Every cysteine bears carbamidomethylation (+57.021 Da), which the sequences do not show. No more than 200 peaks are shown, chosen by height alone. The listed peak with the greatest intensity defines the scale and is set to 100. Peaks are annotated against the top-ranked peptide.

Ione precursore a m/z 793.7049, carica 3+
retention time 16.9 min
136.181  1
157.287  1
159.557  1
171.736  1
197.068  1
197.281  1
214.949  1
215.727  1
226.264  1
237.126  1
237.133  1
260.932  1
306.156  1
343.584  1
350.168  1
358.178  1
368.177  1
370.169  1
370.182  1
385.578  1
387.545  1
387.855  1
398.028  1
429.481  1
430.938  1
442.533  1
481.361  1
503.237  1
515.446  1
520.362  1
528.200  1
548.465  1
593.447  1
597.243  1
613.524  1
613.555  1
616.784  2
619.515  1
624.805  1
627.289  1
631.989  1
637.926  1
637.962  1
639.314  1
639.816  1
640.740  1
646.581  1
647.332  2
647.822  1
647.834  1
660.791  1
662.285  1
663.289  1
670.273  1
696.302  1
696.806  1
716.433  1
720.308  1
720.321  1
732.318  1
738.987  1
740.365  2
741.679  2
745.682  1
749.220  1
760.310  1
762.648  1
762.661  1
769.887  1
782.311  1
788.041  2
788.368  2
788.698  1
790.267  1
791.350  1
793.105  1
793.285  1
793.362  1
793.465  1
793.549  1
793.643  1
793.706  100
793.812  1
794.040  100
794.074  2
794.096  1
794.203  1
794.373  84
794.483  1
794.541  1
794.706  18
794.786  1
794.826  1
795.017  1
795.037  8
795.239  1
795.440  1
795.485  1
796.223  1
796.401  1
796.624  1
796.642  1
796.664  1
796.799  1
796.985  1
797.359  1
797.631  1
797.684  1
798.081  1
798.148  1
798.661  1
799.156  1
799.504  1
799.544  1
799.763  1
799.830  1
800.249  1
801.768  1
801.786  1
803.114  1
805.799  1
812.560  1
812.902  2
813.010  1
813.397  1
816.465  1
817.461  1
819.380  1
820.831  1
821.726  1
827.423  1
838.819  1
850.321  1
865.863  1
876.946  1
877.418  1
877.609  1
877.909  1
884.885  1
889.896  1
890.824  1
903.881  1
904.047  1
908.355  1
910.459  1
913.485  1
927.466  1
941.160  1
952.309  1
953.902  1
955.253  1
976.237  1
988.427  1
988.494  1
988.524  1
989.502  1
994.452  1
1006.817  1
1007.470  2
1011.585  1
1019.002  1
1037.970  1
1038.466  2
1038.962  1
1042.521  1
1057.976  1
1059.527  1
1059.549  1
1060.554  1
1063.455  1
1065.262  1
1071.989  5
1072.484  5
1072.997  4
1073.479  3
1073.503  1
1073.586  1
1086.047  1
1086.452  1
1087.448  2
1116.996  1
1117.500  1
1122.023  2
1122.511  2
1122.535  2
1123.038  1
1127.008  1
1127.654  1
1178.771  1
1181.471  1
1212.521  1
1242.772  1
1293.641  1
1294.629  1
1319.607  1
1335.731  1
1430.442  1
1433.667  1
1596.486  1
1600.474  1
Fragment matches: 794.040 (parent^3+i) | 793.706 (parent^3) | 1071.989 (y(21)^2) | 1072.484 (y(21)^2+i) | 788.041 (parent-NH3^3) | 647.332 (y(14)^2) | 740.365 (y(15)^2) | 988.427 (b(19)^2) | 1086.452 (b(9)) | 660.791 (b(11)^2) | 696.806 (b(12)^2+i) | 1117.500 (b(22)^2+i) | 306.156 (int. PHA) | 865.863 (b(16)-H2O^2) | 528.200 (b(4)) | 647.834 (y(14)^2+i) | 350.168 (b(3)-H2O) | 1059.549 (y(12)) | 1063.455 (y(21)-NH3^2) | 696.302 (b(12)^2) | 1042.521 (y(12)-NH3) | 1116.996 (b(22)^2) | 1060.554 (y(12)+i) | 237.133 (b(2)) | 988.494 (y(11)) | 368.177 (b(3)) | 913.485 (y(10)-H2O) | 1037.970 (b(20)^2) | 816.465 (y(9)) | 817.461 (y(9)+i) | 1293.641 (y(14))
Top hit: HVMCVESGWPHAGDANGVAVASK
Estimated probability: 99%
Chemical formula: C101H155N31O32S2; Explained intensity: 52%; Bond coverage: 11 of 22; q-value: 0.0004; Species: Pichia kluyveri; Measured neutral mass: 2378.093 Da; Stretches of unproven order: H1-V2, V5-G8, P10-H11, G13-D14, A15-A19, A21-S22

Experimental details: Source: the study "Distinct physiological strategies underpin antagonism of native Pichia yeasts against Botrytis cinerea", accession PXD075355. The study's record names Pichia kudriavzevii and Pichia kluyveri. Tryptic peptides (200 ng) separated on nanoElute C18 column with 20-min gradient; timsTOF Pro 2, DDA-PASEF, m/z 100–1700, label-free; identification with PEAKS. Recorded for this sample: material: cells from culture; treatment: mono-culture. Digestion of the proteins employed trypsin. Mass spectrometer used: timsTOF Pro.